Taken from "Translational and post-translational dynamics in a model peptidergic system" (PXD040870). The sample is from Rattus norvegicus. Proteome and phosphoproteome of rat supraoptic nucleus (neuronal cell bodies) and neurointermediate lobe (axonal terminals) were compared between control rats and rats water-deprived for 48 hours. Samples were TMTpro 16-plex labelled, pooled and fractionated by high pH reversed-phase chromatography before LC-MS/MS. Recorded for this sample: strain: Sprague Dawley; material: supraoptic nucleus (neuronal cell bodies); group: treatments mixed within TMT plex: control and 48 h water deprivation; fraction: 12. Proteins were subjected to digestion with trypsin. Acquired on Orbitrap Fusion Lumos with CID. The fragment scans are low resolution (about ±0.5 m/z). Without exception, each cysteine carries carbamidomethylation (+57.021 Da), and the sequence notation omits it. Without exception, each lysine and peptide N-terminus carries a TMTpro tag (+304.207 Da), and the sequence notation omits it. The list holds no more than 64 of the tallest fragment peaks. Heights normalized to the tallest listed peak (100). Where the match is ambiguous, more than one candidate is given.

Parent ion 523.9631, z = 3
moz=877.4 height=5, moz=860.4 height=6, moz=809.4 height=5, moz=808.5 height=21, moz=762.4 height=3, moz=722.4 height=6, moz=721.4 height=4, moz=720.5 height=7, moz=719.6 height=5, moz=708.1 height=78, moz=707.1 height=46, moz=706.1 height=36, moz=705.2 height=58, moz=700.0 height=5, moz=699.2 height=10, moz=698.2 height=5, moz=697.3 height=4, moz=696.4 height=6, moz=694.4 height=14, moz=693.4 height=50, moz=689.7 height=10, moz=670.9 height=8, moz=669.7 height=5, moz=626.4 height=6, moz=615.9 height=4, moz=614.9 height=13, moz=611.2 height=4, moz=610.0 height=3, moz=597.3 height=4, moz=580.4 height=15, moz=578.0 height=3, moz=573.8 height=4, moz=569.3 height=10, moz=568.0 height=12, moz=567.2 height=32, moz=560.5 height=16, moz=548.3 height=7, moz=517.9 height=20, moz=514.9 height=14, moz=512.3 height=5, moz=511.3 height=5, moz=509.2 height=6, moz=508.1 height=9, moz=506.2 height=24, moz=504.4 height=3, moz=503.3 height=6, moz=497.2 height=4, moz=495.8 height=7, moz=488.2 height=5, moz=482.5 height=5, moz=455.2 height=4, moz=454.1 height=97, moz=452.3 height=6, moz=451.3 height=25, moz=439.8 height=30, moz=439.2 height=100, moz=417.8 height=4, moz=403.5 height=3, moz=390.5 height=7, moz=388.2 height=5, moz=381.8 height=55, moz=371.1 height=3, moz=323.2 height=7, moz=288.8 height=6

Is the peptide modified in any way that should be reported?
The answer is no.

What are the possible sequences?
1. RDADDLEK (confidence 0.99)

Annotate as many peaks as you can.
* 381.8 = b4++
* 439.2 = b5++
* 451.3 = y1
* 452.3 = y1 isotope
* 548.3 = a2
* 560.5 = b7++
* 580.4 = y2
* 693.4 = y3
* 694.4 = y3 isotope
* 762.4 = b4
* 808.5 = y4
* 809.4 = y4 isotope
* 877.4 = b5

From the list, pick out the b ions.
b4, b5 and b7.

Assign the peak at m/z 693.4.
m/z 693.4: y3, the last 3 residues (LEK), charge 1+.

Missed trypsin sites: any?
1 altogether: after R1.